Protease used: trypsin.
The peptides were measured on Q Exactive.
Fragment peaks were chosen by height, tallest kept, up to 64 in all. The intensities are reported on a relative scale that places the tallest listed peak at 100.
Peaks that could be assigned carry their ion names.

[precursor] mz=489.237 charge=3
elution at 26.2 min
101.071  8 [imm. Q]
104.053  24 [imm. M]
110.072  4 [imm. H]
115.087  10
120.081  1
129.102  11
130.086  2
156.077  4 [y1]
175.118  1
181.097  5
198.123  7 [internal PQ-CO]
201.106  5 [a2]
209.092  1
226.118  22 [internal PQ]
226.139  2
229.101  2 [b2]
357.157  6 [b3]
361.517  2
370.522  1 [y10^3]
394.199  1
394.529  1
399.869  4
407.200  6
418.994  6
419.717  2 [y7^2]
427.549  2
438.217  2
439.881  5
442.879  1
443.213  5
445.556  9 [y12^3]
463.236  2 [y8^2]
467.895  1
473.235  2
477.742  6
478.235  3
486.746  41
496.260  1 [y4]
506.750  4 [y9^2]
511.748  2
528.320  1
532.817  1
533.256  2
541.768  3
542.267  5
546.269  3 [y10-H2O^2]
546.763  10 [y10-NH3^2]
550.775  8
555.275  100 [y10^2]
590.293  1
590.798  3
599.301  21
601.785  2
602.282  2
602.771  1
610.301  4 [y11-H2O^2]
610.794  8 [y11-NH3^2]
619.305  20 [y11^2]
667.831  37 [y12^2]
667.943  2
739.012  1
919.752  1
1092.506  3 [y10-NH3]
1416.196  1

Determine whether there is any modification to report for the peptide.
No, there is none to report.

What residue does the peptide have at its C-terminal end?
Residue: histidine (H).

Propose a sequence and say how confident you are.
{"MPQPSSGRESPRH": 0.99}